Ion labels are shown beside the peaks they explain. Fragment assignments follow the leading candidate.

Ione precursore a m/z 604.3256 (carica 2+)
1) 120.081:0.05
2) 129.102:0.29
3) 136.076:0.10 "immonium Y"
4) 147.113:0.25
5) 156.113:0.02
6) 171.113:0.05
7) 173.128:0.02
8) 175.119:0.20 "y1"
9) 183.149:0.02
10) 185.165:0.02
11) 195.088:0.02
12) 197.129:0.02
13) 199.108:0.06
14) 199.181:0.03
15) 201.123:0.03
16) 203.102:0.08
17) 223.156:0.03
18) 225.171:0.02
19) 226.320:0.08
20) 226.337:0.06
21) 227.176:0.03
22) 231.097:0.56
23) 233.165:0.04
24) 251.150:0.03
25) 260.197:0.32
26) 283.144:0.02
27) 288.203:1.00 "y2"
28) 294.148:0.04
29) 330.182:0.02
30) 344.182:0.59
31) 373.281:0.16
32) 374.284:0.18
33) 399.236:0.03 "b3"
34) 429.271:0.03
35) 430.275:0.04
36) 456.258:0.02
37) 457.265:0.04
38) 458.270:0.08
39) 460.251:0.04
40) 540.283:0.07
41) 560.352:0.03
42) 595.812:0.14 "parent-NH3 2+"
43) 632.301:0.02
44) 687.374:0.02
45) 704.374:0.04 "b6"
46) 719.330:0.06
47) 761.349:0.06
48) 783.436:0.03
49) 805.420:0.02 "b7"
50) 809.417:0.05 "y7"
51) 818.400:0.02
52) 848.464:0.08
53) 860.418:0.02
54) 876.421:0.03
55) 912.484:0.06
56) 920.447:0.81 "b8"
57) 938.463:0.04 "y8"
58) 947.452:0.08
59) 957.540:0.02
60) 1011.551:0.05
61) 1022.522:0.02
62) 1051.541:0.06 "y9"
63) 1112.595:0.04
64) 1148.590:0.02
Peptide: RLEAAYTDLR [very high]
Mods: none; Monoisotopic mass: 1206.6357 Da; Mass error: +0.8 ppm; Share of listed intensity explained: 37%; Bonds covered: 7 of 9; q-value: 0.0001; Measured neutral mass: 1206.637 Da
Probably mixed in: AKTDHGAEIVYKSPVVSGDTSPR, charge 4, m/z 604.31; its peaks: 460.251 = y4; 632.301 = y6; 719.330 = y7; 818.400 = y8; 1022.522 = b10

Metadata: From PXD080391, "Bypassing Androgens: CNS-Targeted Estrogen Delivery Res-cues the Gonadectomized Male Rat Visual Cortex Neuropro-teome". Sample source (organism): Rattus norvegicus. Recorded for this sample: strain: Brown Norway; material: visual cortex; treatment: orchiectomy. The sample was digested using trypsin. Instrument used: Orbitrap Exploris 480.